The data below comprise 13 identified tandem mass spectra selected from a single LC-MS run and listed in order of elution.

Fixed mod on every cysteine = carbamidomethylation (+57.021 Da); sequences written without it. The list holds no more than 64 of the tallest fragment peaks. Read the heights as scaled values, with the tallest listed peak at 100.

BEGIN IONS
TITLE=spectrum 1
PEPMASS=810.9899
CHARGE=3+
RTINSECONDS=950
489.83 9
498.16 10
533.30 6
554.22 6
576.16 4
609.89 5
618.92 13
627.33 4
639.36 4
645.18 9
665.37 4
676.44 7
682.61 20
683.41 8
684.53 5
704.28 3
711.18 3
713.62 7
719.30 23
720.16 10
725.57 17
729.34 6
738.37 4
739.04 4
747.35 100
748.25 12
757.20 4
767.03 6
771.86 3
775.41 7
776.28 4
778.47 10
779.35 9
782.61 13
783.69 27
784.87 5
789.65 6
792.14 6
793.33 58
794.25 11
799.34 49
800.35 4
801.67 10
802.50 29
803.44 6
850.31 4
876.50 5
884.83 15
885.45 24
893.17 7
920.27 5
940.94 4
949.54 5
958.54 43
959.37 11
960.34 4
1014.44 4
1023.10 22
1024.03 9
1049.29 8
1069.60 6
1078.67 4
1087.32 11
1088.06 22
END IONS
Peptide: EQEEM[Oxidation]M[Oxidation]QEQEEKMGEQEEK
Conf.: 99%
Chemical formula: C94H151N25O44S3
Bonds covered: 11 of 18
Annotated peaks:
489.83: y8²⁺
498.16: b4-H2O
533.30: y4
554.22: y9²⁺
618.92: y10²⁺
645.18: b5-H2O or y5-NH3
682.61: y16³⁺ or y11²⁺
719.30: y6
720.16: y6+i
725.57: y17³⁺
747.35: y12²⁺
793.33: b6-NH3
794.25: b6-NH3+i
802.50: y13-H2O²⁺
850.31: y7
884.83: y14²⁺
920.27: b7-H2O
958.54: y15²⁺
1023.10: y16²⁺
1087.32: y17²⁺

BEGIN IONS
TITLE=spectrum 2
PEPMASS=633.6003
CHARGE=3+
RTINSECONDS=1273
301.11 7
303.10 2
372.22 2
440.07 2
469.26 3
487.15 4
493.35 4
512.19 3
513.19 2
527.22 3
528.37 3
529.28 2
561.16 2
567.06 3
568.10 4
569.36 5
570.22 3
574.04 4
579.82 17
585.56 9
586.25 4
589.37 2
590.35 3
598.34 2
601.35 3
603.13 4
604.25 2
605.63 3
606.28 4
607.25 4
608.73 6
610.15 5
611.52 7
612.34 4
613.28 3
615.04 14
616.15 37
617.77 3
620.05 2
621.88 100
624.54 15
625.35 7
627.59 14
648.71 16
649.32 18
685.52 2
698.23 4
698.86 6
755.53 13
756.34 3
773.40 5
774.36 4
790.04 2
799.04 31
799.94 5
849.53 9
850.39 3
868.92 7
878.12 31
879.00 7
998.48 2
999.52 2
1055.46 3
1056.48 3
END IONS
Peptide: GSGTSNVGTSGDHDDSFMK
Conf.: 99%
Chemical formula: C75H115N23O33S
Bonds covered: 7 of 18
Annotated peaks:
303.10: b4
512.19: y4
603.13: b7
615.04: y18³⁺
648.71: y12²⁺
755.53: y14²⁺
799.04: y15²⁺
849.53: y16²⁺
878.12: y17²⁺

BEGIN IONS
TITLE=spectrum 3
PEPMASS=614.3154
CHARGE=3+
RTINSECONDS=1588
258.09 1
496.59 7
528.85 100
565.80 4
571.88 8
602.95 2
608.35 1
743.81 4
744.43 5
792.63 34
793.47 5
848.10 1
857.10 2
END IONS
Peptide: GAEPPGGAGASPELQLHPR
Conf.: 90%
Chemical formula: C79H125N25O26
Bonds covered: 4 of 18
Annotated peaks:
258.09: b3
496.59: y15³⁺
528.85: y16³⁺
571.88: y17³⁺
602.95: y11²⁺
743.81: y15²⁺
792.63: y16²⁺

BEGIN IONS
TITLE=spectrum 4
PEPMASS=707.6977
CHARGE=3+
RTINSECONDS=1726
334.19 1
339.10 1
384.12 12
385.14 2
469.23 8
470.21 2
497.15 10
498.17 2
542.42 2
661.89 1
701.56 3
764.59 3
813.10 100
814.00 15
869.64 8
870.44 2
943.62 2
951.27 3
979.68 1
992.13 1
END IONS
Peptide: YGYLPPPHPAQAQLQSPEK
Conf.: 90%
Chemical formula: C98H145N25O28
Bonds covered: 4 of 18
Annotated peaks:
384.12: b3
385.14: b3+i
469.23: a4
497.15: b4
498.17: b4+i
542.42: y15³⁺
764.59: y14²⁺
813.10: y15²⁺
869.64: y16²⁺
951.27: y17²⁺

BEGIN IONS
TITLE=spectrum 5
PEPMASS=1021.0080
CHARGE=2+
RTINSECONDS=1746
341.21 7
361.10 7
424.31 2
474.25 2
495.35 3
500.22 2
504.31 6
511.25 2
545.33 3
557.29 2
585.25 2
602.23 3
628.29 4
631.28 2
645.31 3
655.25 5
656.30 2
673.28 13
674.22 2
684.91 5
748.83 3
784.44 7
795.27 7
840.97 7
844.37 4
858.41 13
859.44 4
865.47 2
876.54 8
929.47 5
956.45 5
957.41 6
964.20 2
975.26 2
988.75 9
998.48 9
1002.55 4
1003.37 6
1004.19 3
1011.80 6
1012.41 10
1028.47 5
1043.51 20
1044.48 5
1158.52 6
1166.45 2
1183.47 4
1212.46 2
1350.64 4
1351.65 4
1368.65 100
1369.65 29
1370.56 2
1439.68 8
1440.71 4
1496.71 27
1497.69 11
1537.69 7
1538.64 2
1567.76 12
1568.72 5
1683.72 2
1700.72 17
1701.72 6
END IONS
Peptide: CEALAGAPLDNAPKEYPPK
Conf.: 99%
Chemical formula: C90H141N23O29S
Bonds covered: 12 of 18
Annotated peaks:
341.21: y3
361.10: b3
474.25: b4
504.31: y4
545.33: b5
602.23: b6
645.31: a7
655.25: b7-H2O
656.30: b7-H2O+i
673.28: b7
674.22: b7+i
684.91: y12²⁺
748.83: y14²⁺
784.44: y15²⁺
840.97: y16²⁺
858.41: y7
859.44: y7+i
865.47: b9-H2O
876.54: y17²⁺
929.47: y8
998.48: b10
1043.51: y9
1044.48: y9+i
1158.52: y10
1166.45: b12-NH3
1183.47: b12
1350.64: y12-H2O
1351.65: y12-NH3
1368.65: y12
1369.65: y12+i
1439.68: y13
1440.71: y13+i
1496.71: y14
1497.69: y14+i
1537.69: b15
1538.64: b15+i
1567.76: y15
1568.72: y15+i
1683.72: b16-NH3
1700.72: b16
1701.72: b16+i

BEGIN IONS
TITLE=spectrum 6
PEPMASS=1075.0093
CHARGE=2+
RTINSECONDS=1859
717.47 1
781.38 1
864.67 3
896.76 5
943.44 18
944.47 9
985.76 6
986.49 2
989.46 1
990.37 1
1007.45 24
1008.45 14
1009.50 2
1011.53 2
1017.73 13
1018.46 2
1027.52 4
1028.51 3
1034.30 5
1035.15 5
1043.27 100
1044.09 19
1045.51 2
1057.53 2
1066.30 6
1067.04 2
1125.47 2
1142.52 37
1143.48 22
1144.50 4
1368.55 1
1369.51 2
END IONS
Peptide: DLESLSPREDPEM[Oxidation]STALSR
Conf.: 90%
Chemical formula: C87H145N25O36S
Bonds covered: 5 of 18
Annotated peaks:
781.38: y7
896.76: y16²⁺
1007.45: y9
1008.45: y9+i
1017.73: y18²⁺
1027.52: b9
1028.51: b9+i
1142.52: b10
1143.48: b10+i

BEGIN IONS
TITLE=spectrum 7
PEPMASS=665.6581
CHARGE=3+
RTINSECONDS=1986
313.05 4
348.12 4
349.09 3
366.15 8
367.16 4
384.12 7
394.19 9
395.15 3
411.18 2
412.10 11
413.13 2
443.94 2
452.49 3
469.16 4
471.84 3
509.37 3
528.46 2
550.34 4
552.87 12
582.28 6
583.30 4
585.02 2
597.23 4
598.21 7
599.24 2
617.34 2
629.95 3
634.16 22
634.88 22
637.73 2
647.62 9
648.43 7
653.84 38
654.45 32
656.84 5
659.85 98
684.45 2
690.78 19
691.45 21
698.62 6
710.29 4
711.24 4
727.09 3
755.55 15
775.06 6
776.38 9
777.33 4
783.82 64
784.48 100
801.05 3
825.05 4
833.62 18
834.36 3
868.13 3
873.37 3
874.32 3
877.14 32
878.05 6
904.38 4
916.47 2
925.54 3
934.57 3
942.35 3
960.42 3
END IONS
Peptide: QNSVGEIYSLQGHGFGSSK
Conf.: 99%
Chemical formula: C86H131N25O30
Bonds covered: 11 of 18
Annotated peaks:
412.10: b4-NH3
413.13: b4-NH3+i
509.37: y10²⁺
552.87: y11²⁺
582.28: y6
634.16: y12²⁺
659.85: parent-H2O³⁺
690.78: y13²⁺
755.55: y14²⁺
776.38: y8
777.33: y8+i
783.82: y15²⁺
833.62: y16²⁺
877.14: y17²⁺
904.38: y9

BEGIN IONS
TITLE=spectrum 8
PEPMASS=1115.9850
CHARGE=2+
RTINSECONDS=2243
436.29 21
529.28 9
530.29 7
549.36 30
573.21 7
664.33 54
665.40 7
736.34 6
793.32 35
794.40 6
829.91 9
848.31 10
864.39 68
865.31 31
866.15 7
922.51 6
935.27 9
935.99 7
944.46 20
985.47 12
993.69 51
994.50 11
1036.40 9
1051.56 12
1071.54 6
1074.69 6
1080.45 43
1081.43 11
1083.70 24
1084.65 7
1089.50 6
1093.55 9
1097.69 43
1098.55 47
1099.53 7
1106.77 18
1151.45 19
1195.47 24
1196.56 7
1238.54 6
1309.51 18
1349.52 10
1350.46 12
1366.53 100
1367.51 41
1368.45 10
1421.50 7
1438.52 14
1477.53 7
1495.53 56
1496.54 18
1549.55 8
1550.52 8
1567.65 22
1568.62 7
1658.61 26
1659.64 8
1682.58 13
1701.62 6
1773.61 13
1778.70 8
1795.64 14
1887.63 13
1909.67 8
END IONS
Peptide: MIVNDYEGNDSEAEDLNFR
Conf.: 99%
Chemical formula: C93H139N25O37S
Bonds covered: 16 of 18
Annotated peaks:
436.29: y3
549.36: y4
573.21: b5
664.33: y5
665.40: y5+i
736.34: b6
793.32: y6
794.40: y6+i
829.91: y14²⁺
848.31: b7-NH3
864.39: y7
922.51: b8
944.46: y16²⁺
993.69: y17²⁺
1036.40: b9
1080.45: y9
1081.43: y9+i
1106.77: parent-H2O²⁺
1151.45: b10
1195.47: y10
1196.56: y10+i
1238.54: b11
1309.51: y11
1349.52: b12-H2O or y12-NH3
1350.46: b12-NH3
1366.53: y12
1421.50: b13-NH3
1438.52: b13
1477.53: y13-H2O
1495.53: y13
1496.54: y13+i
1549.55: b14-H2O
1567.65: b14
1568.62: b14+i
1658.61: y14
1659.64: y14+i
1682.58: b15
1773.61: y15
1778.70: b16-NH3
1795.64: b16
1887.63: y16
1909.67: b17

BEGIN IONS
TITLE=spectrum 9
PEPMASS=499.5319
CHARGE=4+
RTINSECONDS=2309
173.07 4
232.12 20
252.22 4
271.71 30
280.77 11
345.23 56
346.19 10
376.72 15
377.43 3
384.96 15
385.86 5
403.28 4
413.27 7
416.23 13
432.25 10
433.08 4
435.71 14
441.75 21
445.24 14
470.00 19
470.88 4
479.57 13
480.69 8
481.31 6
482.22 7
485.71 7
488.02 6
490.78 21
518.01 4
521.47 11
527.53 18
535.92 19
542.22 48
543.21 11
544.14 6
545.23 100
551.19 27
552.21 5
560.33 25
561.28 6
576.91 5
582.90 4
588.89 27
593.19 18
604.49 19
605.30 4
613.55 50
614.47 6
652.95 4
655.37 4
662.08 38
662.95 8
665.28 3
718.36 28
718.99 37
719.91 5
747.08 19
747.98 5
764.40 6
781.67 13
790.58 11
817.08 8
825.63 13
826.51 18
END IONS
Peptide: SIFHLKVPESSPIGSAIGR
Conf.: 99%
Chemical formula: C90H147N25O26
Bonds covered: 8 of 18
Annotated peaks:
232.12: y2
252.22: y5²⁺
280.77: y6²⁺
345.23: y3
413.27: b7²⁺
416.23: y4
441.75: b12³⁺
479.57: b13³⁺
527.53: b15³⁺
551.19: b16³⁺
560.33: y6
561.28: y6+i
588.89: b17³⁺
604.49: b11-H2O²⁺
613.55: b11²⁺
655.37: y7-H2O
662.08: b12²⁺
718.36: b13²⁺
747.08: b14²⁺ or y15-H2O²⁺
781.67: b15-H2O²⁺
790.58: b15²⁺
825.63: b7

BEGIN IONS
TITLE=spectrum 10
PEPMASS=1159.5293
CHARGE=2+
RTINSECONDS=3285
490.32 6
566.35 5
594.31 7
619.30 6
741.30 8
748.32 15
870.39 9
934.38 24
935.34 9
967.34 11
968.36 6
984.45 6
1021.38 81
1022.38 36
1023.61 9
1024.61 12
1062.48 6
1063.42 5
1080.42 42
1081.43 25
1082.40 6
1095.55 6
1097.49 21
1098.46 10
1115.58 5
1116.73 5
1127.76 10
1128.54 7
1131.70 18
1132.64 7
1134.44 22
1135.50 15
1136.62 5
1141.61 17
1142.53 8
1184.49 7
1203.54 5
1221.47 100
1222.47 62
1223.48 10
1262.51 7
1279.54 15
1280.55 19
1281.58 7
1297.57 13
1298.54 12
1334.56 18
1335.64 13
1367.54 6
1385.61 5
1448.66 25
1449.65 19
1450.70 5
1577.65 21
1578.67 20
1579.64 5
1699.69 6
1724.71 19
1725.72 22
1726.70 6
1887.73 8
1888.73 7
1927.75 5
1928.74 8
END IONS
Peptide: GPEFYFENISLSWEEVEDK
Conf.: 99%
Chemical formula: C107H148N22O36
Bonds covered: 13 of 18
Annotated peaks:
490.32: y4
566.35: a5
594.31: b5
619.30: y5
741.30: b6
748.32: y6
870.39: b7
934.38: y7
935.34: y7+i
967.34: b8-NH3
968.36: b8-NH3+i
984.45: b8
1021.38: y8
1022.38: y8+i
1080.42: b9-NH3
1081.43: b9-NH3+i
1097.49: b9
1098.46: b9+i
1134.44: y9
1135.50: y9+i
1184.49: b10
1203.54: y10-H2O
1221.47: y10
1222.47: y10+i
1279.54: b11-H2O
1280.55: b11-NH3
1281.58: b11-NH3+i
1297.57: b11
1298.54: b11+i
1334.56: y11
1335.64: y11+i
1367.54: b12-NH3
1448.66: y12
1449.65: y12+i
1577.65: y13
1578.67: y13+i
1699.69: b14
1724.71: y14
1725.72: y14+i
1887.73: y15
1888.73: y15+i
1927.75: b16

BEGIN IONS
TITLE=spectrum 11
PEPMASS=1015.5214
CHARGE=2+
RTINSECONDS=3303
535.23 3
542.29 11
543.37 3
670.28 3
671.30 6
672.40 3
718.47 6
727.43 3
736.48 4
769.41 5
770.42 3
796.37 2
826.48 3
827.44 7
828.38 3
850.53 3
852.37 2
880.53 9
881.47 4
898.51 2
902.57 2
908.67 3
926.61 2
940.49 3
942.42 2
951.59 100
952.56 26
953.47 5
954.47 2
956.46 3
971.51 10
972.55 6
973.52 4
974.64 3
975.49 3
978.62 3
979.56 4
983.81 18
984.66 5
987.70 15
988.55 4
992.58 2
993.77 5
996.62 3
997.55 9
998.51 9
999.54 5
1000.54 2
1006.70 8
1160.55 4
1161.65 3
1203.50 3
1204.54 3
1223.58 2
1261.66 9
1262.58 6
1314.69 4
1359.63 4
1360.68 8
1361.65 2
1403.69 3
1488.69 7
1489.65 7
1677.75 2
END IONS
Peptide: VM[Oxidation]YFLVTFGEGVEPANLK
Conf.: 90%
Chemical formula: C95H144N20O27S
Bonds covered: 8 of 17
Annotated peaks:
542.29: y5
543.37: y5+i
670.28: b5
671.30: y6
672.40: y6+i
769.41: b6
770.42: y7
827.44: y8
828.38: y8+i
852.37: b7-H2O
956.46: y9
1160.55: y11
1161.65: y11+i
1203.50: b10
1204.54: b10+i
1261.66: y12
1262.58: y12+i
1359.63: b12
1360.68: y13
1361.65: y13+i
1488.69: b13
1489.65: b13+i

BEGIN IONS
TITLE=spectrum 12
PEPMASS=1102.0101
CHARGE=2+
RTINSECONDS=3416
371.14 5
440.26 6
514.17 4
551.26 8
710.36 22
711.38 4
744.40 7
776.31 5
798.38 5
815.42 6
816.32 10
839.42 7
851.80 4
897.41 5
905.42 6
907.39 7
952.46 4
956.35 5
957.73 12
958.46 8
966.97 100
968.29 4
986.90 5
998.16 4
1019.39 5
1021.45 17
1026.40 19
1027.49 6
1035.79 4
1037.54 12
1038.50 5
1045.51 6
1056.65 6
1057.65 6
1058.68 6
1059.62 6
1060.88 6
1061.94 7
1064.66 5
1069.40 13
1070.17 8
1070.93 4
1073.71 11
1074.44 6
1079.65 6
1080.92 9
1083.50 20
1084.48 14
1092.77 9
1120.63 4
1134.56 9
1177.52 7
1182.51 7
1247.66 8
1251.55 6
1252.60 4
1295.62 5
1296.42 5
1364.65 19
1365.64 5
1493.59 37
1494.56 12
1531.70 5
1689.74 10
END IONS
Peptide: DCYDM[Oxidation]AALLINYGADVNLR
Conf.: 90%
Chemical formula: C94H147N25O32S2
Bonds covered: 5 of 18
Annotated peaks:
744.40: y7
816.32: y15-H2O²⁺
907.39: y8
956.35: b8
1021.45: y9
1069.40: b9
1092.77: parent-H2O²⁺
1134.56: y10
1182.51: b10
1247.66: y11
1296.42: b11

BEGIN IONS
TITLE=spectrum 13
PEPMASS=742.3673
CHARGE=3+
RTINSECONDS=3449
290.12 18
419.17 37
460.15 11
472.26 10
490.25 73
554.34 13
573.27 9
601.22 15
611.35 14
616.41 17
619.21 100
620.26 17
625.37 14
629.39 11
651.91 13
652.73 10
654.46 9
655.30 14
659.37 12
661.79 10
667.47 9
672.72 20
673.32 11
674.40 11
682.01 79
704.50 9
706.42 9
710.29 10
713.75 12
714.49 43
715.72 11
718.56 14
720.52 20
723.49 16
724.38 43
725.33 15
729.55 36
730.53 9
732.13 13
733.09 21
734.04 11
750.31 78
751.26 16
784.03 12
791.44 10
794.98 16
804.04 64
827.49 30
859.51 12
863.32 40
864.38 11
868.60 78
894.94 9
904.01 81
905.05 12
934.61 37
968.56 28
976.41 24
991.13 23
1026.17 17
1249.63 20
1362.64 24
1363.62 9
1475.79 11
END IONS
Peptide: DEITLSMLKSMLLMEAEDR
Conf.: 99%
Chemical formula: C93H161N23O33S3
Bonds covered: 14 of 18
Annotated peaks:
290.12: y2
419.17: y3
490.25: y4
554.34: y9²⁺ or b5-H2O
601.22: y5-H2O
616.41: b11-H2O²⁺
619.21: y5
620.26: y5+i
625.37: b11²⁺
659.37: b6
661.79: y11²⁺
682.01: b12²⁺
718.56: y12²⁺
729.55: b13-H2O²⁺
750.31: y6
751.26: y6+i
784.03: y13²⁺
794.98: b14-H2O²⁺
804.04: b14²⁺
827.49: y14²⁺
859.51: b15-H2O²⁺
863.32: y7
864.38: y7+i
868.60: b15²⁺
894.94: b16-H2O²⁺
904.01: b16²⁺
934.61: y16²⁺
968.56: b17²⁺
976.41: y8
991.13: y17²⁺
1026.17: b18²⁺
1249.63: b11
1362.64: b12
1363.62: b12+i
1475.79: b13

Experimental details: Synthetic tryptic peptides representing human proteins were made in pools of about 1,000 peptides and measured by LC-MS/MS. Runs differ by peptide pool and by fragmentation method (HCD, CID, ETD, EThCD), to build a spectral library for deep-learning spectrum prediction. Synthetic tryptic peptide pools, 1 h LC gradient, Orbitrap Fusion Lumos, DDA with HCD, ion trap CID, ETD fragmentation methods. Recorded for this sample: run type: standard; material: synthetic tryptic peptide pool. The fragments were produced by CID. Expect fragment mass errors of up to 0.5 m/z. Origin: chemical peptide synthesis.